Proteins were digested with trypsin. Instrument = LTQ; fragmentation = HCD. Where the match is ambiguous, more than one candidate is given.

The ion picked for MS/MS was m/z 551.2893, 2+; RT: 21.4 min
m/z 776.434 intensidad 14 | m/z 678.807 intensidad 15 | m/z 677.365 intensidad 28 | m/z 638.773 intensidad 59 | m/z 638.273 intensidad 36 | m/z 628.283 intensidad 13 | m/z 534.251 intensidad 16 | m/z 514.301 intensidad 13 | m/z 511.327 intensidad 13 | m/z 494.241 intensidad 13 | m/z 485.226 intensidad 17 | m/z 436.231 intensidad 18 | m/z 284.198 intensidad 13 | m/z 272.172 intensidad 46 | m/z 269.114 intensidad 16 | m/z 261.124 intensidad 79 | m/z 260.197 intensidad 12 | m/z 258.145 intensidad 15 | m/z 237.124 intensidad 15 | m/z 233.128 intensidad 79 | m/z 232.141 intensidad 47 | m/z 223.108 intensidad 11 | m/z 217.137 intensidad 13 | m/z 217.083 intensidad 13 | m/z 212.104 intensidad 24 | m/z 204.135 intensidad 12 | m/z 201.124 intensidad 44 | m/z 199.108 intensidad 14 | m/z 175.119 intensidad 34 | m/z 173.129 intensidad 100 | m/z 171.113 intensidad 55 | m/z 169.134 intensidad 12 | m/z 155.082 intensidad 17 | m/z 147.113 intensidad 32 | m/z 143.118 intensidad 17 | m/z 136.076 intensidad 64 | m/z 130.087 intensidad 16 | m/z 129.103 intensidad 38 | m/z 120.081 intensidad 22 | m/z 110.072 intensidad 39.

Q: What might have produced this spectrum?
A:
#1 NPNVYLEPR (confident)

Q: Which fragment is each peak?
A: 136.08: Y immonium, 272.17: y2+, 175.12: y1+, 677.37: y5+, 212.10: b2+, 776.43: y6+, 514.30: y4+